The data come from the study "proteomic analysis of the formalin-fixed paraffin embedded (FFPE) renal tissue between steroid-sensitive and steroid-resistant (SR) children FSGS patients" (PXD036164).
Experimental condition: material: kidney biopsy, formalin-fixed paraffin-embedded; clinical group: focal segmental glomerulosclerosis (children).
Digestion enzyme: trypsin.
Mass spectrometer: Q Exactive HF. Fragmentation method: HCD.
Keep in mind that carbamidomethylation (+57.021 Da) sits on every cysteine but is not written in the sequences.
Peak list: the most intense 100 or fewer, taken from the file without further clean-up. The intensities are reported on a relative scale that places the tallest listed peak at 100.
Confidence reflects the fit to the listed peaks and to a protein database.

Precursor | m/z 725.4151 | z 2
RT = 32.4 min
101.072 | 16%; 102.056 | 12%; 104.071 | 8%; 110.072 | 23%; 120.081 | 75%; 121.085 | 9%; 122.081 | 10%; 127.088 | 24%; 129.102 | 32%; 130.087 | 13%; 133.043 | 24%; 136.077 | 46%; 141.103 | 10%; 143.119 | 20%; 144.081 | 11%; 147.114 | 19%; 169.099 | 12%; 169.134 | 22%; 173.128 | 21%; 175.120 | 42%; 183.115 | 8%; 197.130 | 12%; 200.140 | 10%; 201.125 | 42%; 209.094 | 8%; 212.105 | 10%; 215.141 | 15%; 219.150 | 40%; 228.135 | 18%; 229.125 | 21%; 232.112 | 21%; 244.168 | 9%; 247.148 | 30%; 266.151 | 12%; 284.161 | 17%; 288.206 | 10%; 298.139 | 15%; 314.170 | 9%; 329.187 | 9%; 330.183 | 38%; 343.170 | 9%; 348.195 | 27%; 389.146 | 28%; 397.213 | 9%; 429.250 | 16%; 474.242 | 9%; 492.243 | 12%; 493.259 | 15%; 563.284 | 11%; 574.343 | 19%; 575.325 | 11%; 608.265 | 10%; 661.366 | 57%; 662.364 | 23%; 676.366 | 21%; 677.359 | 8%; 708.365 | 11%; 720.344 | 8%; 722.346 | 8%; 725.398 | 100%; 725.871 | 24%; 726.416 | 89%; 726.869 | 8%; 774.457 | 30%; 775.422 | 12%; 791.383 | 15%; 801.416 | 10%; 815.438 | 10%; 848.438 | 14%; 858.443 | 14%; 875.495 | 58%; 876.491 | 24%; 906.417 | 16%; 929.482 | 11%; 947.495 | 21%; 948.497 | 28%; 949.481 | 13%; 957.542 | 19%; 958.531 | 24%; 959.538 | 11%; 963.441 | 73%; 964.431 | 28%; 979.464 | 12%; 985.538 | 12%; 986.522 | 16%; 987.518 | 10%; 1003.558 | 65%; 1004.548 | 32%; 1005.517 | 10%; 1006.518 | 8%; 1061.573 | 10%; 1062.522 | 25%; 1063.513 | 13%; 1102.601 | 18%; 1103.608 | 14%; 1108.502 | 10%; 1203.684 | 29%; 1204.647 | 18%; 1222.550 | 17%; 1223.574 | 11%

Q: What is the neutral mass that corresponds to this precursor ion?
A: Neutral mass = 2 × (m/z − 1.00728) = 1448.816 Da.

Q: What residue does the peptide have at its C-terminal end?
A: Residue: arginine (R).

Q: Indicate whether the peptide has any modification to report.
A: Modifications to report: none.

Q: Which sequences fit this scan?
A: FVTVQTISGTGALR (firm, 99%)

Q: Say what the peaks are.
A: 101.07 -> immonium Q, 120.08 -> immonium F, 121.09 -> immonium F isotope, 175.12 -> y(1), 219.15 -> a(2), 247.15 -> b(2), 288.21 -> y(2), 330.18 -> b(3)-H2O, 348.20 -> b(3), 429.25 -> b(4)-H2O, 574.34 -> y(6), 575.33 -> b(5), 661.37 -> y(7), 662.36 -> y(7) isotope, 676.37 -> b(6), 774.46 -> y(8), 875.50 -> y(9), 876.49 -> y(9) isotope, 985.54 -> y(10)-H2O, 986.52 -> y(10)-NH3, 987.52 -> y(10)-NH3 isotope, 1003.56 -> y(10), 1102.60 -> y(11), 1103.61 -> y(11) isotope, 1203.68 -> y(12)